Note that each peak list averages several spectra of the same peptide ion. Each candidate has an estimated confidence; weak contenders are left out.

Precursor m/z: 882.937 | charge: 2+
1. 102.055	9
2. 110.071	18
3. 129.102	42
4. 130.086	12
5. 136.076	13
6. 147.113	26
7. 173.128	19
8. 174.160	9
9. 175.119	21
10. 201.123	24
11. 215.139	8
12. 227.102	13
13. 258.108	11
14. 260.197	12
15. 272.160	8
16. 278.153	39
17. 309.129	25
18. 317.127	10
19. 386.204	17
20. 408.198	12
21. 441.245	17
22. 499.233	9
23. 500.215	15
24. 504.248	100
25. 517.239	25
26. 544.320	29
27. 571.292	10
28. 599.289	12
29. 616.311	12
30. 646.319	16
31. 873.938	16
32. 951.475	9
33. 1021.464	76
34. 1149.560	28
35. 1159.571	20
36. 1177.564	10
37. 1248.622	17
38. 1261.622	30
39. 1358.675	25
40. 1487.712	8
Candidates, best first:
1. SLANMVKPGTFDPEMK, very high
Mods: none | Monoisotopic mass: 1763.8586 Da | Bond coverage: 10 of 15 | From protein: Cell division protein ZipA (zipA, P77173) | Location: 244-259 | Residues whose order the peaks leave open: S1-L2, P8-D12
Fragment matches:
y1 147.113
y2 278.153
y4 504.248
y9 1021.464
y10 1149.560
y11 1248.622
b2 201.123
b3 272.160
b4 386.204
b5 517.239
b6 616.311
b12 1261.622
b13 1358.675
b14 1487.712
y1-H2O 129.102
y1-NH3 130.086
b5-H2O 499.233
b5-NH3 500.215
b6-NH3 599.289
a2 173.128
parent-H2O^2+ 873.938
int PE 227.102
int ANM 317.127
E immonium 102.055

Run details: The analysed material came from Escherichia coli. The data were collected using HCD fragmentation.